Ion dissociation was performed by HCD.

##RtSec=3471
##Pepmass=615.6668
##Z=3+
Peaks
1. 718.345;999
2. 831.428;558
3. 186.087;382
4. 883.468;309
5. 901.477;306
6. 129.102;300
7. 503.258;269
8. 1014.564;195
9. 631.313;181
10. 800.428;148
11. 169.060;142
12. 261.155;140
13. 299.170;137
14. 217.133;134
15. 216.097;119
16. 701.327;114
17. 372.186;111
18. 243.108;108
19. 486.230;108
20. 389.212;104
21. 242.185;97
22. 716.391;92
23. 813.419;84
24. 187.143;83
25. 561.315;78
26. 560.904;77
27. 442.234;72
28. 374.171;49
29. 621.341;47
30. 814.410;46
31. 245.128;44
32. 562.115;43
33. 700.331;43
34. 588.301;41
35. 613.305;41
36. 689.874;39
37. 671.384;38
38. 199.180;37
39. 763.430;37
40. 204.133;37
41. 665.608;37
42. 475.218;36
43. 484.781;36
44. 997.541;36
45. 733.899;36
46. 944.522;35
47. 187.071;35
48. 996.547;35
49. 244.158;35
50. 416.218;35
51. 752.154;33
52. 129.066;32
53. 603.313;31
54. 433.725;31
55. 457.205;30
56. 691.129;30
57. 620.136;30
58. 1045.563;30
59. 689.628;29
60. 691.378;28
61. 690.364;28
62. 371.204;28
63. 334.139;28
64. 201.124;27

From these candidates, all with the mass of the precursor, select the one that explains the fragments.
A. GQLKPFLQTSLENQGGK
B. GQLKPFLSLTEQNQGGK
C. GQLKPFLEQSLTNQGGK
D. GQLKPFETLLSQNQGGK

D; GQLKPFETLLSQNQGGK. b and y ions that find a matching peak: 7 for A, 8 for B, 8 for C and 16 for D.

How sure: 99%
Ion assignments: 718.345: y7, 831.428: y8, 186.087: b2, 883.468: b8-H2O, 901.477: b8, 129.102: y1-H2O, 503.258: y5, 1014.564: b9, 631.313: y6, 800.428: b7, 169.060: b2-NH3, 261.155: y3, 299.170: b3, 217.133: int. PF-CO, 216.097: int. SQ, 701.327: y7-NH3, 372.186: y4-NH3, 243.108: int. QN, 486.230: y5-NH3, 389.212: y4, 242.185: int. LK, 813.419: y8-H2O, 442.234: b8-H2O^2, 374.171: int. PFE, 814.410: y8-NH3, 245.128: int. PF, 700.331: y7-H2O, 588.301: int. PFETL, 671.384: b6, 204.133: y2, 475.218: int. PFET, 997.541: b9-NH3, 944.522: y9, 996.547: b9-H2O, 416.218: y8^2, 1045.563: y10, 371.204: y4-H2O, 201.124: int. LS